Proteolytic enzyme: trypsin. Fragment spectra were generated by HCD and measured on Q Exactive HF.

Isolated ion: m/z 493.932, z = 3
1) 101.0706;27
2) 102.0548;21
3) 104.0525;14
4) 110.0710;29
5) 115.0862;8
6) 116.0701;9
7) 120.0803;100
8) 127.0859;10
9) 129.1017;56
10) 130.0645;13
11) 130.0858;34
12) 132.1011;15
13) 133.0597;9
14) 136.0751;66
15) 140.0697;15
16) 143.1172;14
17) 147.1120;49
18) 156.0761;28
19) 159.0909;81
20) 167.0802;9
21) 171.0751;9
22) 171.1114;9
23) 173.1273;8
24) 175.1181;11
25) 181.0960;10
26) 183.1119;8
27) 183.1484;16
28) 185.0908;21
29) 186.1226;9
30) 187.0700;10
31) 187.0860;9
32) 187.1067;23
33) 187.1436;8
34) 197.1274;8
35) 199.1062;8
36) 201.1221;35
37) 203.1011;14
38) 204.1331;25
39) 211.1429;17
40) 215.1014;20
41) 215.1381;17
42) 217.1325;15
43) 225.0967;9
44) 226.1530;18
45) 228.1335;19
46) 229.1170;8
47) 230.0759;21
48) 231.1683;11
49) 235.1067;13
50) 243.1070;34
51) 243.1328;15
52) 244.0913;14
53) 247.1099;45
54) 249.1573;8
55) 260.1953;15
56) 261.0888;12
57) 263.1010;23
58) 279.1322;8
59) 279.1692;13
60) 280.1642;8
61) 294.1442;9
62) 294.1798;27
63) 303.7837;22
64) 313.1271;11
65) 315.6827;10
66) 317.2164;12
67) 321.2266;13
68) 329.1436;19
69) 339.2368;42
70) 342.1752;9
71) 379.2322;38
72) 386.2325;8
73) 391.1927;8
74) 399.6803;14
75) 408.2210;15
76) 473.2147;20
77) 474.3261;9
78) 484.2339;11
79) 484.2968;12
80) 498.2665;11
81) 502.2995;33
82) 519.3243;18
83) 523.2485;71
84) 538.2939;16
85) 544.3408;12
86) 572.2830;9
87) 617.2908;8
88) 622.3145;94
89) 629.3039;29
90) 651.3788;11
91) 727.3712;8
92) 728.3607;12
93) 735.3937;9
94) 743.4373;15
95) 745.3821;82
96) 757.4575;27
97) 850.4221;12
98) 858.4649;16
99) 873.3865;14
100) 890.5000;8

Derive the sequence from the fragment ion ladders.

A neutral mass of 1478.774 Da follows from the precursor at m/z 493.932 with charge 3+.

Here is the y series, read from the C-terminus and starting from water plus a proton (19.018):
y1 147.1120: +128.0942 = K
y2 294.1798: +147.0678 = F
y3 408.2210: +114.0412 = N
y4 523.2485: +115.0275 = D
y5 622.3145: +99.0660 = V
y6 735.3937: +113.0792 = L/I
y7 850.4221: +115.0284 = D
Delta (MH+ - last y): 629.36 = residues not identified by this step

From a start of one proton (1.007), the b ions read from the N-terminal end:
b2 226.1530: +225.1457 = a gap consistent with K + P
b3 339.2368: +113.0838 = L/I
b4 502.2995: +163.0627 = Y
b6 745.3821: +243.0826 = a gap consistent with D + Q, or E + N, or G + W
b7 858.4649: +113.0828 = L/I

The complement of y 850.4221 lies 128.07 from b 502.2995: Q

Reading, N- to C-terminus: <225.1457>LYQDLVDNFK (unresolved stretches are given as masses). Leu and Ile weigh the same, so both are written L.

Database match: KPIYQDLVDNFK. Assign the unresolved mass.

KP accounts for the 225.1457 gap (calc. 225.148).
Total: 1478.777 Da calculated, 1478.774 Da from the precursor.

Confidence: almost certain, 99%
Peak assignments:
Imm-Q	101.0706
Imm-F	120.0803
y1-H2O	129.1017
y1-NH3	130.0858
Imm-Y	136.0751
y1	147.1120
b2	226.1530
y2	294.1798
b5++	315.6827
b3-H2O	321.2266
int VDN	329.1436
b3	339.2368
y3-NH3	391.1927
y3	408.2210
b4	502.2995
y4	523.2485
int PIYQD	617.2908
y5	622.3145
b6-H2O	727.3712
b6-NH3	728.3607
y6	735.3937
b6	745.3821
y7	850.4221
b7	858.4649